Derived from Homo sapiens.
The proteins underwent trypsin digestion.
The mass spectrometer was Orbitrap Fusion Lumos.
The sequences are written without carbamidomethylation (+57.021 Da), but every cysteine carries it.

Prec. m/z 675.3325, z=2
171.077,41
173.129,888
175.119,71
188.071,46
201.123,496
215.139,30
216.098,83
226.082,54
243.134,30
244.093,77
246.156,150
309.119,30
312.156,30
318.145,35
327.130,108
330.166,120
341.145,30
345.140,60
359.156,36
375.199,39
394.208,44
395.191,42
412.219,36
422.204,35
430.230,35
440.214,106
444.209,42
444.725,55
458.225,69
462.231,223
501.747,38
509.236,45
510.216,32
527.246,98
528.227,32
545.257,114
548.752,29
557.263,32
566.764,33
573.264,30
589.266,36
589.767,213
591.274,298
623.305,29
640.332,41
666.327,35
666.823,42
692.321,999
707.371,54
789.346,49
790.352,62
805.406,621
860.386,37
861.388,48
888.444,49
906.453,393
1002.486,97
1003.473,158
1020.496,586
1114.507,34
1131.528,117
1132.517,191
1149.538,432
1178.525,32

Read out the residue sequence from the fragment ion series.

The precursor m/z of 675.3325 at charge 2+ translates to a neutral mass of 1348.650 Da.

The y ions, taken from the C-terminus, build up from water plus a proton (19.018):
y1 175.119: +156.101 = R
y2 246.156: +71.037 = A
y3 375.199: +129.043 = E
y4 462.231: +87.032 = S
y5 591.274: +129.043 = E
y6 692.321: +101.047 = T
y7 805.406: +113.085 = L/I
y8 906.453: +101.047 = T
y9 1020.496: +114.043 = N
y10 1149.538: +129.042 = E
From the last y ion to the whole peptide (MH+): 200.12 = a gap consistent with L/I + S, or T + V

b ladder, read from the N-terminal end, beginning with a proton (1.007):
b2 201.123: +200.116 = a gap consistent with L/I + S, or T + V
b3 330.166: +129.043 = E
b4 444.209: +114.043 = N
b5 545.257: +101.048 = T

What the steps support is <200.116>ENTLTESEAR; they leave the rest open. I and L are not distinguished.

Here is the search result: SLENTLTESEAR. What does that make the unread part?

SL accounts for the 200.116 gap (calc. 200.116).
Its calculated mass is 1348.647 Da, and the precursor gives 1348.650.

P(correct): 0.99
Matched peaks:
692.321	y6
173.129	a2
805.406	y7
1020.496	y9
201.123	b2
1149.538	y10
906.453	y8
591.274	y5
462.231	y4
1132.517	y10-NH3
1003.473	y9-NH3
246.156	y2
330.166	b3
1131.528	y10-H2O
545.257	b5
327.130	internal ENT-H2O
527.246	b5-H2O
1002.486	y9-H2O
216.098	internal NT
244.093	internal EN
175.119	y1
458.225	internal LENT
345.140	internal ENT
444.725	y8-H2O++
226.082	internal EN-H2O
444.209	b4
666.823	prec-NH3++
640.332	b6-H2O
375.199	y3
501.747	y9-H2O++
666.327	prec-H2O++
430.230	internal NTLT
566.764	y10-NH3++
528.227	b5-NH3
243.134	internal LE
215.139	internal TL
312.156	b3-H2O
573.264	y5-H2O
623.305	y11-NH3++